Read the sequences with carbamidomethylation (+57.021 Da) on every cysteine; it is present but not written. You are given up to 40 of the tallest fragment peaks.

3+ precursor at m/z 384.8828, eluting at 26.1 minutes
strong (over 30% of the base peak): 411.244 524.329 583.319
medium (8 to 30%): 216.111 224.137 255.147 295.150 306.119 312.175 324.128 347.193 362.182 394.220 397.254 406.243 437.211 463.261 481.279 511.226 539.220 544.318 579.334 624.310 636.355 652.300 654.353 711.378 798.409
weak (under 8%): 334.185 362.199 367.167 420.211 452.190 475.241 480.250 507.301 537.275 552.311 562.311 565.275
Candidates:
1. QLLSGAGEHLK, probability 0.99
PTMs: none
Error: -2.9 ppm
Explained intensity: 31%
Bonds covered: 5 of 10
Protein match: Myosin-10 (MYH10, P35580)
Location: 286-296
Species: Homo sapiens
Measured neutral mass: 1151.627 Da
Order not fixed by the main ion series: Q1-L3, G7-E8, H9-K11
Peak identities: {"y3": 397.254, "y5": 583.319, "y6": 654.353, "y7": 711.378, "y8": 798.409, "b2-H2O": 224.137, "b5-H2O": 481.279, "b6-H2O": 552.311, "int GEH-H2O": 306.119, "int GEH": 324.128, "int GEHL": 437.211}

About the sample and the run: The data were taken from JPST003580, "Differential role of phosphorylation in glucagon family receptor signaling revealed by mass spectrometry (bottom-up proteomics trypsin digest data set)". Species sampled: Homo sapiens. The study asks which C-terminal tail residues of glucagon-family class B1 GPCRs (GCGR, GIPR, GLP-1R) become phosphorylated after agonist stimulation. In this bottom-up dataset, HEK293-derived cells transiently expressing FLAG-tagged GCGR or GIPR were stimulated for 10 min with 1 µM native peptide agonist or DMSO vehicle. In a further GCGR experiment, cells were treated with a biotinylated agonist or antagonist and the receptor was enriched on streptavidin. Receptors were immunoprecipitated or enriched and digested with trypsin for phosphopeptide quantification. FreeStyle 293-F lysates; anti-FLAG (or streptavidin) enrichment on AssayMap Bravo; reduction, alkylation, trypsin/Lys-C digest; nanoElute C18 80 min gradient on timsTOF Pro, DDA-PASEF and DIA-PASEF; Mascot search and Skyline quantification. Recorded for this sample: strain: FreeStyle 293-F; material: cells; treatment: glucagon (1-29); dose: 1 µM; time: 10 min. The protein sample was treated with trypsin for digestion.